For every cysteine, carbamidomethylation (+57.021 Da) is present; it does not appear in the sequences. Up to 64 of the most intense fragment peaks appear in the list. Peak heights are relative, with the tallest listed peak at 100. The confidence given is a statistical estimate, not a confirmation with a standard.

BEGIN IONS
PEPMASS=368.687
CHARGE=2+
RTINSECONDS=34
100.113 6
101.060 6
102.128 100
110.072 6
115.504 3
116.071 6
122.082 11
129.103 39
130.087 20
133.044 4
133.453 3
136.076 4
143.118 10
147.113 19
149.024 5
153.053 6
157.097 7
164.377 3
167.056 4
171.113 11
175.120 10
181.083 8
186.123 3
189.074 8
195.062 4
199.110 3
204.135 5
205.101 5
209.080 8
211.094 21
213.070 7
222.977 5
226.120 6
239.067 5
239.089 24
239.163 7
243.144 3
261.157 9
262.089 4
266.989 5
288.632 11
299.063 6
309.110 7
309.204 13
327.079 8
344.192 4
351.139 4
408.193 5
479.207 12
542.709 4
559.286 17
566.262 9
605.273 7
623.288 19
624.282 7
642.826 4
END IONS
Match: LGSAM(ox)NK
P(correct): 98%
Mods: oxidation on M5
Explained intensity: 31%
Bonds covered: 5 of 6
Taxon: Salmo salar
Precursor neutral mass: 735.359 Da
Marked peaks:
- 147.113: y1
- 261.157: y2
- 408.193: y3
- 566.262: y5
- 623.288: y6
- 171.113: b2
- 129.103: y1-H2O
- 130.087: y1-NH3
- 243.144: y2-H2O
- 344.192: y3-CH4SO
- 559.286: y6-CH4SO
- 605.273: y6-H2O
- 143.118: a2

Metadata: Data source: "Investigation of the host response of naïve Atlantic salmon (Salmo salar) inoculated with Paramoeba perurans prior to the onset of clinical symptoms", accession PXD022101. Organism(s): Salmo salar. Experimental condition: material: blood serum. Proteins were digested with trypsin. Fragmentation by HCD; spectra measured on Q Exactive.